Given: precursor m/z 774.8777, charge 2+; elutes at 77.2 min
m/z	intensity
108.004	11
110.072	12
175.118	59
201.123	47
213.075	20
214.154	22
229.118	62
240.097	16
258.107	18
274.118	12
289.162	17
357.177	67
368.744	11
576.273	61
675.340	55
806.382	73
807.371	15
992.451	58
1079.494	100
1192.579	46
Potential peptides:
1) VEQLSWMVSAENR [0.99]
Mods: none; Elemental formula: C66H105N19O22S; Monoisotopic mass: 1547.7402 Da; Precursor error: +0.4 ppm; Explained intensity: 88%; Backbone bonds with an ion: 9 of 12; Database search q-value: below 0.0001; Residues the ladder does not order: V1-E2, S9-E11
Explained peaks:
- y1, 175.118
- a2, 201.123
- b2, 229.118
- int EQ-H2O, 240.097
- int EQ, 258.107
- int SW, 274.118
- y2, 289.162
- b3, 357.177
- y5, 576.273
- y6, 675.340
- y7, 806.382
- y8, 992.451
- y9, 1079.494
- y10, 1192.579

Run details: Sample source (organism): Microbacterium sp. LEw-1055. Proteins separated by SDS-PAGE, bands sliced and digested with trypsin; peptides analysed by nanoLC-MS/MS on a Q Exactive HF with a 180-min gradient. Conditions of this sample: strain: Viu22. The digesting enzyme was trypsin. Instrument: Q Exactive HF.